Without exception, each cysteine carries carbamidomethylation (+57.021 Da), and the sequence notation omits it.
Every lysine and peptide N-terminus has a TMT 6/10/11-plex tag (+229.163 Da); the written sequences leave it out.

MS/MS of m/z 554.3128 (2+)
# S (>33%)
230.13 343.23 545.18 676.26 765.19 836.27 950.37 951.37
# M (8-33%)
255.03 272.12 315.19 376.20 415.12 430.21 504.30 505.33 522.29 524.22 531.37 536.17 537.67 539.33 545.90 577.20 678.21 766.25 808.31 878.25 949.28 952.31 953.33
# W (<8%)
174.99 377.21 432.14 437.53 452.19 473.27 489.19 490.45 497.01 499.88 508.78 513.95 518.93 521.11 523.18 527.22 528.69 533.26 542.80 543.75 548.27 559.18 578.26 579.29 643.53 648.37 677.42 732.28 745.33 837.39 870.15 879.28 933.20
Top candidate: ISFVCPR [0.99]
Molecular formula: C47[13C]4H83N12[15N]O12S; Calculated mass: 1106.6109 Da; Explained intensity: 49%; Bond coverage: 6 of 6; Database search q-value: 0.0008; Protein: Protocadherin Fat 3 (FAT3, Q8TDW7); Stretches of unproven order: none
Peak assignments:
| m/z | ion |
|---|---|
| 174.99 | y1 |
| 272.12 | y2 |
| 432.14 | y3 |
| 531.37 | y4 |
| 678.21 | y5 |
| 765.19 | y6 |
| 343.23 | b1 |
| 430.21 | b2 |
| 577.20 | b3 |
| 676.26 | b4 |
| 836.27 | b5 |
| 933.20 | b6 |
| 255.03 | y2-17 |
| 415.12 | y3-17 |
| 559.18 | b3-18 |
| 315.19 | a1 |
| 648.37 | a4 |
| 808.31 | a5 |
| 545.18 | precursor-18^2 |
| 578.26 | b3 M+1 |
| 677.42 | b4 M+1 |
| 766.25 | y6 M+1 |
| 837.39 | b5 M+1 |

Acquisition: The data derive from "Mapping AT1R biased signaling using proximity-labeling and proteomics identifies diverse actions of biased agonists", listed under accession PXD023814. Material from Homo sapiens was analysed. Sample conditions: material: cells (streptavidin-enriched proximity-labeled proteins); genotype: doxycycline-inducible AT1R-APEX overexpression; extract: biotin-streptavidin enrichment; method: TMT multiplexed labeling, Orbitrap. The protein sample was treated with trypsin for digestion. The fragments were produced by CID. The fragment scans are low resolution (about ±0.5 m/z).